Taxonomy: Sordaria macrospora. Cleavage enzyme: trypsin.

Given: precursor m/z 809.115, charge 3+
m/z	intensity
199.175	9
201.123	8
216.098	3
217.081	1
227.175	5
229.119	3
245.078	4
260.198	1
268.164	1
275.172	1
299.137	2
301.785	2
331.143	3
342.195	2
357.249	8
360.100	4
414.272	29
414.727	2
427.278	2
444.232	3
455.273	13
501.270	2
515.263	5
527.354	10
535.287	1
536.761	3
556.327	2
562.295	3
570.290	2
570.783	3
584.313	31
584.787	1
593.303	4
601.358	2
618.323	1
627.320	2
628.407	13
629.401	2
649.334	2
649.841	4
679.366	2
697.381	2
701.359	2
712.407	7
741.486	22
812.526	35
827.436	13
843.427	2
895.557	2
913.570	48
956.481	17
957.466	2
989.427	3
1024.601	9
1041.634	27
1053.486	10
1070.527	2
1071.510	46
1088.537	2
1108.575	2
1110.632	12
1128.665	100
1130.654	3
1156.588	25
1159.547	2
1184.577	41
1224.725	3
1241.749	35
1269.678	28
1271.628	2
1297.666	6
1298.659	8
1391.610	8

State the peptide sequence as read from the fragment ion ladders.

The precursor's neutral mass is 2424.323 Da, given m/z 809.115 and charge 3+.

From the C-terminus, the y series, with water plus one proton (19.018) as its origin:
y2 260.198: +241.180 = tentatively K + L/I, order unknown
y3 357.249: +97.051 = P
y4 414.272: +57.023 = G
y5 527.354: +113.082 = L/I
y6 628.407: +101.053 = T
y7 741.486: +113.079 = L/I
y8 812.526: +71.040 = A
y9 913.570: +101.044 = T
y10 1041.634: +128.064 = Q
y11 1128.665: +87.031 = S
y12 1241.749: +113.084 = L/I
Spacing between the final y ion and MH+: 1183.58 = residues left unassigned

b ladder as read from the N-terminus, with a proton (1.007) as the base:
b? 342.195: +341.188 = residues left unassigned
b? 455.273: +113.078 = L/I
b? 584.313: +129.040 = E
b? 712.407: +128.094 = K
b? 827.436: +115.029 = D
b? 956.481: +129.045 = E
b? 1071.510: +115.029 = D
b? 1184.577: +113.067 = L/I
b? 1297.666: +113.089 = L/I

That gives [341.188 Da]LEKDEDLLSQTALTLGP[241.180 Da]; these steps do not settle the rest. Read L as L or I.

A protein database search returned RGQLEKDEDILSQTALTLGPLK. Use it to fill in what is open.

RGQ weighs 341.181, for the gap of 341.188.
LK weighs 241.179, for the gap of 241.180.
Total: 2424.322 Da calculated, 2424.323 Da from the precursor.

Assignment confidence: 99%
Peaks accounted for:
201.123: internal LS
216.098: internal SQ
217.081: internal DE-CO
227.175: internal IL
229.119: internal DI
245.078: internal DE
260.198: y2
268.164: internal LGP
342.195: b3
357.249: y3
414.272: y4
427.278: a4
455.273: b4
527.354: y5
556.327: y11-NH3(2+)
584.313: b5
628.407: y6
649.334: b11(2+)
712.407: b6
741.486: y7
812.526: y8
827.436: b7
895.557: y9-H2O
913.570: y9
956.481: b8
1024.601: y10-NH3
1041.634: y10
1053.486: b9-H2O
1071.510: b9
1128.665: y11
1184.577: b10
1224.725: y12-NH3
1241.749: y12
1269.678: a11
1297.666: b11
1298.659: b11 iso1